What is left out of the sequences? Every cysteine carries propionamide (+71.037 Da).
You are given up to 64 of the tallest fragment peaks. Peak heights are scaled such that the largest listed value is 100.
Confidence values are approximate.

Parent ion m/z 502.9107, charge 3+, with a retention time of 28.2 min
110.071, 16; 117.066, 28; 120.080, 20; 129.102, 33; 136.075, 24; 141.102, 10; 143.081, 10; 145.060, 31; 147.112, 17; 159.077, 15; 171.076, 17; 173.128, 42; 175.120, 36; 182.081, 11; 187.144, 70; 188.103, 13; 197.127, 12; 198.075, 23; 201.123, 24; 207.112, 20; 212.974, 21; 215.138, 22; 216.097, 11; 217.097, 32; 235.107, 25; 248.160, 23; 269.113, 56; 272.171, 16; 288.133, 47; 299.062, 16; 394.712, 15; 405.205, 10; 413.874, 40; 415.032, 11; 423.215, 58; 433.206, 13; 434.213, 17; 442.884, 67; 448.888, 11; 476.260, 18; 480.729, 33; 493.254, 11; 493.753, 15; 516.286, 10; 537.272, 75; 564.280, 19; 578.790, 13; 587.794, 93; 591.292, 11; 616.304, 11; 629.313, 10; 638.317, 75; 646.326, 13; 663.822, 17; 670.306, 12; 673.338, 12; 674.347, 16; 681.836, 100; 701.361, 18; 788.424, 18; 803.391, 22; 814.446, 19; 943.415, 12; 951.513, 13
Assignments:
y1	175.120
y6^2	423.215
y7^2	480.729
y8^2	537.272
y9^2	587.794
y10^2	638.317
y11^2	681.836
b2	145.060
y4-17	564.280
y7-17	943.415
y9-18^2	578.790
y10-18^2	629.313
a2	117.066
imm. Y	136.075
Assignment: GSSTTLDTYRYSR
Estimated probability: 99%
PTMs: none; Calculated monoisotopic mass: 1505.7110 Da; Error: -0.5 ppm; Intensity explained: 37%; Protein match: Guanidino acid hydrolase, mitochondrial (AGMAT, A0A3Q1N858); Location: 235-247; Taxon: Bos taurus; Residues whose order the peaks leave open: G1-S2, T8-S12

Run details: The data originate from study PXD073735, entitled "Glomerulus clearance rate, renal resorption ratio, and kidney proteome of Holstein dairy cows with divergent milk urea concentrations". Source species: Bos taurus. Experimental condition: strain: German Holstein; material: kidney cortex and medulla; medium: total mixed ration, 15% crude protein. Proteolysis was carried out with trypsin. Instrument of acquisition: Q Exactive HF.